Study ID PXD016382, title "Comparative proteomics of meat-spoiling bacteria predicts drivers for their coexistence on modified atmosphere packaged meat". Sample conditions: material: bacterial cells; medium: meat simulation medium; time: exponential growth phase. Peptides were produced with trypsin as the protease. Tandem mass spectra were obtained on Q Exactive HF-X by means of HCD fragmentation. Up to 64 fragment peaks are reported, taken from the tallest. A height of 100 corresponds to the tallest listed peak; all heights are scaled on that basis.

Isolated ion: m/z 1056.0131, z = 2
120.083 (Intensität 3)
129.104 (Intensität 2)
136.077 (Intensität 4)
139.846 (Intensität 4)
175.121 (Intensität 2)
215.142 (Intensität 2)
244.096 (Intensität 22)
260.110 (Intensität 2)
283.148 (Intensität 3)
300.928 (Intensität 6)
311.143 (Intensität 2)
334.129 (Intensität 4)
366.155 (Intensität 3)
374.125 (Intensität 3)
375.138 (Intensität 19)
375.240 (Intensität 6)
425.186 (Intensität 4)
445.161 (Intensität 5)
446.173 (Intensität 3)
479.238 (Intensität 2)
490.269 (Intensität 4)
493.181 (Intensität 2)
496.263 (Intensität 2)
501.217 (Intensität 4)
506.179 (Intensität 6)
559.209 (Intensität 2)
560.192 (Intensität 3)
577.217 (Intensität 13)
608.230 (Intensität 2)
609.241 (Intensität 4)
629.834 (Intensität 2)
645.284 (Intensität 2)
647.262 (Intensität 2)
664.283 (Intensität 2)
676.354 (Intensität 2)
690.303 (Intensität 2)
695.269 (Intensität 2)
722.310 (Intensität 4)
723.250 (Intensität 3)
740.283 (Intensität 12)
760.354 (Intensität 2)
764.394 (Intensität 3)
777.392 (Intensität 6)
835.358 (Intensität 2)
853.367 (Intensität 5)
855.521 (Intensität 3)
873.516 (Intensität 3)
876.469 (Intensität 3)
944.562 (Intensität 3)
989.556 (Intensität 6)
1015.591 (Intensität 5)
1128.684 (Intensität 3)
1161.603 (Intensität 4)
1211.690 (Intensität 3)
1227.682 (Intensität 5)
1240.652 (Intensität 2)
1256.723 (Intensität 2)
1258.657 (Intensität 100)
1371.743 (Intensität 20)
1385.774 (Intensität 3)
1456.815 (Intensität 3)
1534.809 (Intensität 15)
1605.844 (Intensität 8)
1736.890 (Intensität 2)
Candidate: DQMMAYLPGDIVTWDLSR 99%
Molecular formula: C93H143N23O29S2; Precursor mass error: +12.0 ppm; Neutral mass: 2110.012 Da; Residues the ladder does not order: D1-Q2, G9-D10, L16-S17
Identified fragments: [(1258.657, "y_11"), (244.096, "b_2"), (1371.743, "y_12"), (375.138, "b_3"), (1534.809, "y_13"), (577.217, "b_5"), (740.283, "b_6"), (1605.844, "y_14"), (506.179, "b_4"), (777.392, "y_6"), (989.556, "y_8"), (375.240, "y_3"), (853.367, "b_7"), (490.269, "y_4"), (1161.603, "y_10"), (334.129, "int MMA"), (136.077, "Imm-Y"), (560.192, "b_5-NH3"), (876.469, "y_7"), (366.155, "int MAY"), (723.250, "b_6-NH3"), (1736.890, "y_15"), (835.358, "b_7-H2O"), (479.238, "int MAYL"), (175.121, "y_1"), (629.834, "y_11 2+"), (676.354, "y_5"), (1240.652, "y_11-H2O"), (559.209, "b_5-H2O"), (260.110, "int QM")]
Likely co-fragmented peptide: GPWDEAAEQIAAGAVLEGTVK/2 at m/z 1056.55, with y_9 873.516, y_11 1015.591, y_14 1385.774, y_15 1456.815